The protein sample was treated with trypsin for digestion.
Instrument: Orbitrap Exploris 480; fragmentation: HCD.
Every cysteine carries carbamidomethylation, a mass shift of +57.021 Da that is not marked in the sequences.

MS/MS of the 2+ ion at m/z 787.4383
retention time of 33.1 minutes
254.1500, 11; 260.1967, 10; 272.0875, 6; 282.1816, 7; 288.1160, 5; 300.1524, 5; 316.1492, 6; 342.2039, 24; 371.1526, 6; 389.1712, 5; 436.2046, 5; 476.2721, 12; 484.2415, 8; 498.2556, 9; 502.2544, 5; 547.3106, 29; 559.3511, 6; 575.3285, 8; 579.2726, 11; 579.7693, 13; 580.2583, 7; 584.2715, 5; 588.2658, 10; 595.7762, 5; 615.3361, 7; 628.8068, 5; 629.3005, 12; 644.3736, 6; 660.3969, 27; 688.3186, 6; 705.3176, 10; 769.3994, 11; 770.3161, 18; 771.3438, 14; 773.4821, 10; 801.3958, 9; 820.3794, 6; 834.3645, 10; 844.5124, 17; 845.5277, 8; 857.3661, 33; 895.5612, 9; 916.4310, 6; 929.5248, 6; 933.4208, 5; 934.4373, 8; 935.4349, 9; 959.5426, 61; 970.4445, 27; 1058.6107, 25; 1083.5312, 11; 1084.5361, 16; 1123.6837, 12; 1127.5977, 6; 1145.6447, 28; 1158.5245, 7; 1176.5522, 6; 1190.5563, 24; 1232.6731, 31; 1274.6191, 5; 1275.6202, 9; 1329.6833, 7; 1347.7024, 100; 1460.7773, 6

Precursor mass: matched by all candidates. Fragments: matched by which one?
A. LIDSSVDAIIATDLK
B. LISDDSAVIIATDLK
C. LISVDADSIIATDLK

Final answer: A, LIDSSVDAIIATDLK. Per candidate, the matched b and y ions number 15 for A, 9 for B and 8 for C.

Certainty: 99%
Annotation:
260.1967  y2
476.2721  y4
547.3106  y5
660.3969  y6
773.4821  y7
844.5124  y8
959.5426  y9
1058.6107  y10
1145.6447  y11
1232.6731  y12
1347.7024  y13
1460.7773  y14
342.2039  b3
615.3361  b6
801.3958  b8
1329.6833  y13-H2O
498.2556  b5-H2O
316.1492  int IDS
Probably co-isolated: YADQDKVNPGSVILSGEMMFR, 3+, precursor 786.38. Ions: y4 584.2715, b7 820.3794, y7 857.3661, y8 970.4445, y9 1083.5312